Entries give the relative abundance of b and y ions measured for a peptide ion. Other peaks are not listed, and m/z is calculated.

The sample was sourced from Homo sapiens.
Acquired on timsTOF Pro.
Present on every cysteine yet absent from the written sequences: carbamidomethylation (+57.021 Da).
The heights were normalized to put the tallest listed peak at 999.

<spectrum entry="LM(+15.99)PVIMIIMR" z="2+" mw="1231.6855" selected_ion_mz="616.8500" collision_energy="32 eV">
<mzs>306.159 419.243 457.248 532.328 663.368 776.452 972.573</mzs>
<intensities>389 999 958 423 520 833 618</intensities>
<ann>"y_2" "y_3" "b_4" "y_4" "y_5" "y_6" "y_8"</ann>
</spectrum>

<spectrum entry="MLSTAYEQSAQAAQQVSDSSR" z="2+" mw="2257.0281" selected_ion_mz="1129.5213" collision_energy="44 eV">
<mzs>262.151 349.183 464.210 504.249 551.242 650.310 778.369 796.355 906.428 924.413 977.465 1011.445 1048.502 1082.482 1176.560 1247.597 1334.630</mzs>
<intensities>701 582 470 443 966 999 609 814 278 417 596 66 437 139 589 278 767</intensities>
<ann>"y_2" "y_3" "y_4" "b_5" "y_5" "y_6" "y_7" "b_7" "y_8" "b_8" "y_9" "b_9" "y_10" "b_10" "y_11" "y_12" "y_13"</ann>
</spectrum>

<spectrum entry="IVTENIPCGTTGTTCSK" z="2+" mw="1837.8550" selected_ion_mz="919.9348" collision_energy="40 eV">
<mzs>394.175 443.250 495.223 557.293 653.292 670.377 754.340 855.388 912.409 1072.440 1169.493 1186.577 1282.577 1396.620</mzs>
<intensities>109 476 383 647 321 673 999 264 414 305 870 357 274 259</intensities>
<ann>"y_3" "b_4" "y_4" "b_5" "y_6" "b_6" "y_7" "y_8" "y_9" "y_10" "y_11" "b_11" "y_12" "y_13"</ann>
</spectrum>